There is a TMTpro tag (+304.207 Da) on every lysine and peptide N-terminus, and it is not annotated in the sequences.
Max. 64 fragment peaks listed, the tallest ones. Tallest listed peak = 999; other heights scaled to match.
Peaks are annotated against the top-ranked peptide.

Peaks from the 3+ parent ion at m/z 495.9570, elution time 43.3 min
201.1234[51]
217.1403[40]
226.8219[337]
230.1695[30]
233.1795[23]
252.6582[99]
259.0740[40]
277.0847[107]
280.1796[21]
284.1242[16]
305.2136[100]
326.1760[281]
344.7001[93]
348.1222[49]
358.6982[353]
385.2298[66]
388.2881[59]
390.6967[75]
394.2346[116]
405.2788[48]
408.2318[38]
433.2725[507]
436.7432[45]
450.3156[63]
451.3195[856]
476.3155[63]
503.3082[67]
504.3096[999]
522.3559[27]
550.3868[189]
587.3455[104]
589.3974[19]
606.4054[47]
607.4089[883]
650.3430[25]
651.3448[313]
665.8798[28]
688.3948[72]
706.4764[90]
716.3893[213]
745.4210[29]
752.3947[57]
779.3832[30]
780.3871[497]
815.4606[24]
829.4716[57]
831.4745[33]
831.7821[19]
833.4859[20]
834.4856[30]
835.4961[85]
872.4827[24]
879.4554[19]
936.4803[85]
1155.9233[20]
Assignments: internal-M(ox)E-H2O 259.0740, internal-M(ox)E 277.0847, cleaved tag 305.2136, internal-AM(ox)E 348.1222, a1 405.2788, b1 433.2725, y1 451.3195, a2 476.3155, b2 504.3096, y2 550.3868, b3-CH4SO 587.3455, y3-H2O 589.3974, y3 607.4089, b3 651.3448, y4 706.4764, b4-CH4SO 716.3893, a4 752.3947, b4 780.3871, b5-CH4SO 815.4606, b6-CH4SO 872.4827, b5 879.4554, b6 936.4803
Interpretation: QAM(ox)EVGVK, secure
PTMs: oxidation on M3
Molecular formula: C52[13C]14H114N12[15N]4O19S
Intensity explained: 69%
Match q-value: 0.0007
Measured neutral mass: 1484.849 Da

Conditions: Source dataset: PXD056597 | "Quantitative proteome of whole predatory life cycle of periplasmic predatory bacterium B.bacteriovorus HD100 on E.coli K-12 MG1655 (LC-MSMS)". The sample was obtained from Bdellovibrio bacteriovorus HD100. The peptides result from digestion with trypsin. The mass spectrometer was Orbitrap Fusion Lumos.